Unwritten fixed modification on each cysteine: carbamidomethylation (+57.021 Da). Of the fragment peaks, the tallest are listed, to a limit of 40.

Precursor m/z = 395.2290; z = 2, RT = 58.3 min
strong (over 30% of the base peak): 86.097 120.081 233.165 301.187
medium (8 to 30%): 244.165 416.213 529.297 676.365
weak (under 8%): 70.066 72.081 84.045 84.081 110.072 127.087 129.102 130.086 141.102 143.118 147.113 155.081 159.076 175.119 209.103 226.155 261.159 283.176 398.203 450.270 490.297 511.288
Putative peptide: LFLDGPK - 0.99
Mods: none | Elemental formula: C38H60N8O10 | Share of listed intensity explained: 95% | Cleavages seen: 6 of 6 | Protein match: Pyruvate carboxylase (LOC127379184, A0A8C4HME9) | Residues: 1055-1061 | Precursor neutral mass: 788.443 Da | Order taken from the database: none
Assignments: 86.097 -> imm L/I, 120.081 -> imm F, 233.165 -> a2, 301.187 -> y3, 529.297 -> y5, 676.365 -> y6, 244.165 -> y2, 416.213 -> y4, 261.159 -> b2, 70.066 -> imm P, 84.081 -> imm K-NH3, 147.113 -> y1, 129.102 -> y1-H2O, 155.081 -> int. GP, 511.288 -> y5-H2O, 130.086 -> y1-NH3, 226.155 -> y2-H2O, 283.176 -> y3-H2O, 127.087 -> int. GP-CO, 398.203 -> y4-H2O

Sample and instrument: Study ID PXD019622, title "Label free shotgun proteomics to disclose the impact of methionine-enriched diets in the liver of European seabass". The sample material stems from Dicentrarchus labrax. The sample: material: liver; time: 85 days of feeding. The proteins had been digested by trypsin. Acquisition was done on Q Exactive.